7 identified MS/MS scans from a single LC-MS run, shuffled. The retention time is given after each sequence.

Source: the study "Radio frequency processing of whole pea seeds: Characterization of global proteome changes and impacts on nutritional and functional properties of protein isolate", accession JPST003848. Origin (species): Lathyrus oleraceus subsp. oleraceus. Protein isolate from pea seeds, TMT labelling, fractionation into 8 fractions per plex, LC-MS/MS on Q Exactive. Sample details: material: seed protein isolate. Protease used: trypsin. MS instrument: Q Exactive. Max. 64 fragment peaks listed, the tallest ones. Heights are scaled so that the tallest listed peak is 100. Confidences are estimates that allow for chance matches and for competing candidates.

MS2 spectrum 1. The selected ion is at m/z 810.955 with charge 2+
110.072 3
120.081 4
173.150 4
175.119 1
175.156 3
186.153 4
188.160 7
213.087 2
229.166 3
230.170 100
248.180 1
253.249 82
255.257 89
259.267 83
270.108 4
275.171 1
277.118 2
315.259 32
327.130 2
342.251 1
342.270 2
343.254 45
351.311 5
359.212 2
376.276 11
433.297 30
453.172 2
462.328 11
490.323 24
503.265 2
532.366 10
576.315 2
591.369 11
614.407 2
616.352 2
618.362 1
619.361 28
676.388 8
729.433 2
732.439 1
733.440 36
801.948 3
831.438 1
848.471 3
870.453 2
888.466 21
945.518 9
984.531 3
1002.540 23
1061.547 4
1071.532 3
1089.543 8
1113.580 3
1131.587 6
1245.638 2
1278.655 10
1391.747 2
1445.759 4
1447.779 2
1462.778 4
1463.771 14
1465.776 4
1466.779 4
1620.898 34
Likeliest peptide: [TMT6plex]-LFEGPN[Deamidated]GGSVGK[TMT6plex]
Conf.: 0.99
Peak annotations: 120.08 imm. F, 213.09 internal PN[Deamidated], 230.17 intact tag, 270.11 internal GPN[Deamidated], 277.12 internal FE, 315.26 a1+, 327.13 internal GPN[Deamidated]G, 343.25 b1+, 376.28 y1+, 433.30 y2+, 462.33 a2+, 490.32 b2+, 532.37 y3+, 591.37 a3+, 619.36 b3+, 676.39 b4+, 733.44 y6+, 801.95 precursor-H2O++, 831.44 y7-NH3+, 848.47 y7+, 870.45 b6-H2O+, 888.47 b6+, 945.52 y8+, 984.53 y9-H2O+, 1002.54 y9+, 1061.55 a9+, 1071.53 b9-H2O+, 1089.54 b9+, 1113.58 y10-H2O+, 1131.59 y10+, 1245.64 b11+, 1278.66 y11+, 1620.90 precursor+
Retention time: 53.4 min

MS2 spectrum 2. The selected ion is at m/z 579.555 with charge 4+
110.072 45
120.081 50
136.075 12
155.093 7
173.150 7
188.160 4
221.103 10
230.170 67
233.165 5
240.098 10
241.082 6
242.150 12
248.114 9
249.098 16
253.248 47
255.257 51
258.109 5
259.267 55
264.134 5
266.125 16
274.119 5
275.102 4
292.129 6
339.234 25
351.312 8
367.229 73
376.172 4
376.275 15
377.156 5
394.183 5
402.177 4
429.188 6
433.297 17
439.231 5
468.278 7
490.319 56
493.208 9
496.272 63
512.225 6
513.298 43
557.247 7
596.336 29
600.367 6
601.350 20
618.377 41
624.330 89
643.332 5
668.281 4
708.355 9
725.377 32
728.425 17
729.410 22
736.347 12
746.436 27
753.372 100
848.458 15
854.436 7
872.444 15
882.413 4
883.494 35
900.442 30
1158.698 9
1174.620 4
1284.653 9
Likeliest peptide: [TMT6plex]-HEQEFLQYQHQQGGK[TMT6plex]
Conf.: 0.99
Peak annotations: 110.07 imm. H, 120.08 imm. F, 136.08 imm. Y, 230.17 intact tag, 240.10 internal EQ-H2O, 242.15 internal LQ, 258.11 internal EQ, 264.13 internal QY-CO, 266.13 internal QH, 292.13 internal QY, 339.23 a1+, 367.23 b1+, 376.28 y1+, 394.18 internal QHQ, 429.19 internal YQH, 433.30 y2+, 468.28 a2+, 490.32 y3+, 496.27 b2+, 557.25 internal QYQH, 596.34 a3+, 600.37 y4-H2O+, 601.35 y4-NH3+, 618.38 y4+, 624.33 b3+, 643.33 y9-NH3++, 725.38 a4+, 729.41 y5-NH3+, 736.35 b4-NH3+, 746.44 y5+, 753.37 b4+, 872.44 a5+, 883.49 y6+, 900.44 b5+, 1174.62 y8+
Retention time: 31.7 min

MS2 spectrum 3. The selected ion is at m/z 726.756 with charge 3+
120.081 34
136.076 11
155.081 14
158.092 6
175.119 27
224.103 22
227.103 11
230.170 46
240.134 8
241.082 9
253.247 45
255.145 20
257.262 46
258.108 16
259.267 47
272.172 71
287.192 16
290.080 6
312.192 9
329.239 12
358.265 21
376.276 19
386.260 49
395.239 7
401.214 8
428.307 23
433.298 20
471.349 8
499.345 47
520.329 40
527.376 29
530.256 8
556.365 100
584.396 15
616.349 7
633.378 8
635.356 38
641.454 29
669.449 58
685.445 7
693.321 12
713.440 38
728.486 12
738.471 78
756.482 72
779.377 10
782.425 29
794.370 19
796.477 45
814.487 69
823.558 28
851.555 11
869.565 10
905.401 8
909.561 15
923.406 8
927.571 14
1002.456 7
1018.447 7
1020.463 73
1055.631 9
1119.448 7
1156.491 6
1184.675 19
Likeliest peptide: [TMT6plex]-VVVGETLQEIVFN[Deamidated]SGK[TMT6plex]
Conf.: 0.99
Peak annotations: 120.08 imm. F, 230.17 intact tag, 329.24 b1+, 358.27 y1-H2O+, 376.28 y1+, 428.31 b2+, 433.30 y2+, 520.33 y3+, 527.38 b3+, 584.40 b4+, 635.36 y4+, 685.45 a5+, 713.44 b5+, 782.43 y5+, 796.48 b6-H2O+, 814.49 b6+, 909.56 b7-H2O+, 927.57 b7+, 1055.63 b8+, 1184.68 b9+
Retention time: 80.9 min

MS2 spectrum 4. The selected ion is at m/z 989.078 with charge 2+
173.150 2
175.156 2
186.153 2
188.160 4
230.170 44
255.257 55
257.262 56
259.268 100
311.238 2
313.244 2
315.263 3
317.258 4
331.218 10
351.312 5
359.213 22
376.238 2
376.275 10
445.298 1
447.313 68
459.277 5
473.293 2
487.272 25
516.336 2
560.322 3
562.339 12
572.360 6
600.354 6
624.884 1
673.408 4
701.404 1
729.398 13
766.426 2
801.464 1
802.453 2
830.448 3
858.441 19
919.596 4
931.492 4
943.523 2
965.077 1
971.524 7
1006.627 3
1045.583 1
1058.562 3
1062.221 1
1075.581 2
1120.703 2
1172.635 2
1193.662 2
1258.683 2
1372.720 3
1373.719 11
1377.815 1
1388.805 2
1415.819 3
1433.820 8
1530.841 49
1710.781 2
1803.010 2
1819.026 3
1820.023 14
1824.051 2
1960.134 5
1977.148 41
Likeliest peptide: [TMT6plex]-EQIEELSK[TMT6plex]N[Deamidated]AK[TMT6plex]
Conf.: 0.99
Peak annotations: 230.17 intact tag, 331.22 a1+, 359.21 b1+, 376.28 y1+, 447.31 y2+, 459.28 a2+, 487.27 b2+, 560.32 internal SK[TMT6plex]N[Deamidated], 562.34 y3+, 572.36 a3+, 600.35 b3+, 624.88 y7++, 673.41 internal LSK[TMT6plex]N[Deamidated], 701.40 a4+, 729.40 b4+, 801.46 y10-NH3++, 830.45 a5+, 858.44 b5+, 919.60 y4+, 943.52 a6+, 971.52 b6+, 1006.63 y5+, 1058.56 b7+, 1415.82 b8+, 1530.84 b9+, 1977.15 precursor+
Retention time: 43.2 min

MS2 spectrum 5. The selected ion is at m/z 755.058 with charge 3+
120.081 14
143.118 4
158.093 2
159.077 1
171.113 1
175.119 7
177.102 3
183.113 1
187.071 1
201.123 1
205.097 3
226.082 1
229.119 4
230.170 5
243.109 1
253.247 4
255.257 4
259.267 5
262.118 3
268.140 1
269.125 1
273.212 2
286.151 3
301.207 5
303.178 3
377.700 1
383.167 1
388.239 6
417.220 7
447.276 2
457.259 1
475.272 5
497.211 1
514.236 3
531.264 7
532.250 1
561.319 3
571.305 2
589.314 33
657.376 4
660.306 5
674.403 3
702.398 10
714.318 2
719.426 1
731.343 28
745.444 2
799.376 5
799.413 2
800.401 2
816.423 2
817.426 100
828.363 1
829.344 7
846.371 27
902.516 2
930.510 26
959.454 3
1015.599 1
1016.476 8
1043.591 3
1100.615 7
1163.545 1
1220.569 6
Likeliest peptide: [TMT6plex]-ASSNLDLLGFGIN[Deamidated]AENNQR
Conf.: 0.99
Peak annotations: 120.08 imm. F, 143.12 internal LG-CO, 158.09 y1-NH3+, 159.08 internal N[Deamidated]A-CO, 171.11 internal LG, 175.12 y1+, 177.10 internal GF-CO, 187.07 internal N[Deamidated]A, 201.12 internal LD-CO, 205.10 internal GF, 229.12 internal LD, 230.17 intact tag, 243.11 internal NQ, 262.12 internal GFG, 273.21 a1+, 286.15 y2-NH3+, 301.21 b1+, 303.18 y2+, 388.24 b2+, 417.22 y3+, 447.28 a3+, 457.26 b3-H2O+, 475.27 b3+, 514.24 y4-NH3+, 531.26 y4+, 561.32 a4+, 571.31 b4-H2O+, 589.31 b4+, 660.31 y5+, 674.40 a5+, 702.40 b5+, 714.32 y6-NH3+, 731.34 y6+, 799.41 b6-H2O+, 800.40 b6-NH3+, 817.43 b6+, 828.36 y7-H2O+, 829.34 y7-NH3+, 846.37 y7+, 902.52 a7+, 930.51 b7+, 959.45 y8+, 1015.60 a8+, 1016.48 y9+, 1043.59 b8+, 1100.62 b9+, 1163.55 y10+, 1220.57 y11+
Retention time: 72.7 min

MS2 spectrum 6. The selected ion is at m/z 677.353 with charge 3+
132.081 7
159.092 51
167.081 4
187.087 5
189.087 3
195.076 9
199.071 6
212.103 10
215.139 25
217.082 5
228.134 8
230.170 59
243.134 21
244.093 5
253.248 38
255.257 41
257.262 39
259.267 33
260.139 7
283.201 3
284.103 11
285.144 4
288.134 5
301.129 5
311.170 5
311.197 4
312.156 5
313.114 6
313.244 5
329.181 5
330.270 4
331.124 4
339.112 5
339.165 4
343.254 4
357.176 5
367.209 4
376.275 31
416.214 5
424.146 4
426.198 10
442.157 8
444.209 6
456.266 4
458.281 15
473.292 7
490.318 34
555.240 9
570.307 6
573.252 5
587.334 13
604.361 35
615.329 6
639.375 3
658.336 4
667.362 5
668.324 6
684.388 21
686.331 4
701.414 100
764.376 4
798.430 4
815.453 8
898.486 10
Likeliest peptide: IESEGGLIETWNPNNK[TMT6plex]
Conf.: 0.99
Peak annotations: 159.09 imm. W, 189.09 internal ES-CO, 199.07 internal ES-H2O, 212.10 internal NP, 215.14 a2+, 217.08 internal ES, 228.13 internal GGL, 230.17 intact tag, 243.13 b2+, 244.09 internal EGG, 260.14 internal TW-CO, 288.13 internal TW, 301.13 internal WN, 312.16 b3-H2O+, 331.12 internal SEGG, 357.18 internal EGGL, 376.28 y1+, 473.29 y2-NH3+, 490.32 y2+, 555.24 b6-H2O+, 573.25 b6+, 587.33 y3-NH3+, 604.36 y3+, 658.34 a7+, 668.32 b7-H2O+, 684.39 y4-NH3+, 686.33 b7+, 701.41 y4+, 798.43 y5-NH3+, 815.45 y5+
Retention time: 55.3 min

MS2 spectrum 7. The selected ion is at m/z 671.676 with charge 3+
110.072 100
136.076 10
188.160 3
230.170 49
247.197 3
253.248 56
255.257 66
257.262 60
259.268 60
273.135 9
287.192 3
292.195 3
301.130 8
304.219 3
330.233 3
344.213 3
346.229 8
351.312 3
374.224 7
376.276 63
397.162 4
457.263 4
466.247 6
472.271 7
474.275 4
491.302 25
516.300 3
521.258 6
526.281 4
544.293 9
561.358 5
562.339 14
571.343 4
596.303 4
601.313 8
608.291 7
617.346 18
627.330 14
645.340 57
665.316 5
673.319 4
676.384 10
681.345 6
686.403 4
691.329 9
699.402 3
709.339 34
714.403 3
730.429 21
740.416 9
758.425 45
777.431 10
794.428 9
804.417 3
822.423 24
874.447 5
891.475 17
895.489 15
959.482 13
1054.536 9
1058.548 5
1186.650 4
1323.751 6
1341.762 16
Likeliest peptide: [TMT6plex]-GSM[Oxidation]STIHYNTNAN[Deamidated]K[TMT6plex]
Conf.: 0.99
Peak annotations: 110.07 imm. H, 136.08 imm. Y, 230.17 intact tag, 287.19 b1+, 346.23 a2+, 374.22 b2+, 376.28 y1+, 457.26 b3-CH4SO+, 474.28 y2-NH3+, 491.30 y2+, 521.26 b3+, 544.29 b4-CH4SO+, 562.34 y3+, 596.30 y8++, 608.29 b4+, 645.34 b5-CH4SO+, 676.38 y4+, 681.35 a5+, 691.33 b5-H2O+, 709.34 b5+, 758.43 b6-CH4SO+, 777.43 y5+, 794.43 a6+, 804.42 b6-H2O+, 822.42 b6+, 874.45 y6-NH3+, 891.48 y6+, 895.49 b7-CH4SO+, 959.48 b7+, 1054.54 y7+, 1058.55 b8-CH4SO+
Retention time: 29.4 min